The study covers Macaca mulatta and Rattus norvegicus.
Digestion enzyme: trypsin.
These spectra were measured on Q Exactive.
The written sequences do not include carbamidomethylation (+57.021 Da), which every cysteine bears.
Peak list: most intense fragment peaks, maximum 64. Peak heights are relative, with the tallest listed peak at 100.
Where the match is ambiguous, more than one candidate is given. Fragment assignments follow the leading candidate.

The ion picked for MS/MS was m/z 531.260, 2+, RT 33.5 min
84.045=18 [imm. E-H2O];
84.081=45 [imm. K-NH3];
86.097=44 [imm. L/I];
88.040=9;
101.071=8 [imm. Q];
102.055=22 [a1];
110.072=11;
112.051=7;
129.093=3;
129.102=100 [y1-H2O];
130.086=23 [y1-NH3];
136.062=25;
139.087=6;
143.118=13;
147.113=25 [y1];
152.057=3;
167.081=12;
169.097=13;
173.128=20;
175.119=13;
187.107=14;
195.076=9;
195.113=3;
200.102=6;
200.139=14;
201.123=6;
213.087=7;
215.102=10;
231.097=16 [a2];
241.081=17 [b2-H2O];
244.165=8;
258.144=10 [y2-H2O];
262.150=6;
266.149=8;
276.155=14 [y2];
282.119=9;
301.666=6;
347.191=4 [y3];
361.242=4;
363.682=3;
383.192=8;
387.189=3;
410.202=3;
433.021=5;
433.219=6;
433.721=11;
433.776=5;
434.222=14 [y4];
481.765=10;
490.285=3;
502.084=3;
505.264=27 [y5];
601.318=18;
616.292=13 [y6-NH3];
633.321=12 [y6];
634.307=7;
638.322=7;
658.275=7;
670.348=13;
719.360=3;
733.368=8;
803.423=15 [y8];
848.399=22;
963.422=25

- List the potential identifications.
  #1 EEGLQASAEK | very high